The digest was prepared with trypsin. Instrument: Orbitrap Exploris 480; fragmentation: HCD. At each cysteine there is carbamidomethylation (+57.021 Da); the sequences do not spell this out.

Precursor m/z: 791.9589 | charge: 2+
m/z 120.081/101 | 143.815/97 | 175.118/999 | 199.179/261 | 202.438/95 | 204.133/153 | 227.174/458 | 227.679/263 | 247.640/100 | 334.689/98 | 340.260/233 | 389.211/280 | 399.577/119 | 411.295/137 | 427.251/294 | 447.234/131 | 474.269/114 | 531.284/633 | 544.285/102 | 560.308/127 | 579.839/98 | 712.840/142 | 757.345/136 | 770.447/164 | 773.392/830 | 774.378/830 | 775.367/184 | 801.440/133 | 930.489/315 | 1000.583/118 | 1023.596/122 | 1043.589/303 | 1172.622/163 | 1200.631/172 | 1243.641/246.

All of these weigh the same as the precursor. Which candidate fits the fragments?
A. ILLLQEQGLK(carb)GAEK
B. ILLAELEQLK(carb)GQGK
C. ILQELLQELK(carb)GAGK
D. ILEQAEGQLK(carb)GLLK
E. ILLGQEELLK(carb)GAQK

(B)
Matching the b and y ions to the spectrum gives 3 for A, 11 for B, 2 for C, 1 for D and 3 for E.

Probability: 90%
Marked peaks: a2 199.18, y2 204.13, b2 227.17, b3 340.26, y4 389.21, b4 411.30, internal-LLAE 427.25, y5 560.31, y7 801.44, y8 930.49, b9 1023.60, y9 1043.59, y10 1172.62, y11 1243.64